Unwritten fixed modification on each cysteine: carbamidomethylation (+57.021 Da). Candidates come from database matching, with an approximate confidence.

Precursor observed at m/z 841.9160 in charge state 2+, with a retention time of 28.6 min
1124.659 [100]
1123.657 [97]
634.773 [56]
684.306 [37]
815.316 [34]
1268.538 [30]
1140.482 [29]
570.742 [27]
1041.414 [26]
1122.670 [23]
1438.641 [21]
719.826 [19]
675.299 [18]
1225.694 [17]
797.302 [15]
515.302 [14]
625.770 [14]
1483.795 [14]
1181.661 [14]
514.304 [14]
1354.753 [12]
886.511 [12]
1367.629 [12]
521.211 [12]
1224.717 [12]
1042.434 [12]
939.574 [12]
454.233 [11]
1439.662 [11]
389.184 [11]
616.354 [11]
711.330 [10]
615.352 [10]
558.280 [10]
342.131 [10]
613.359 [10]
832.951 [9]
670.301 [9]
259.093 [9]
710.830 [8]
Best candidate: THESDTGSPEVQVALL (fairly confident)
PTMs: none | Elemental formula: C71H115N19O28 | Explained intensity: 42% | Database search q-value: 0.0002 | Peptide ends: one end was not made by the enzyme
Peak assignments:
454.233: int PEVQ
521.211: b10++
570.742: b11++
625.770: b12-H2O++
634.773: b12++
675.299: b13-H2O++
684.306: b13++
719.826: b14++
797.302: b8-H2O+
815.316: b8+
1041.414: b10+
1140.482: b11+
1268.538: b12+
1438.641: b14+

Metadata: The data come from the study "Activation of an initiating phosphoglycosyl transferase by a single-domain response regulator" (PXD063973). Sampled organism(s): Myxococcus xanthus DK 1622. Recorded for this sample: strain: DK1622 background; material: cells. Digestion: trypsin. MS2 spectra: HCD, acquired on Orbitrap Exploris 480.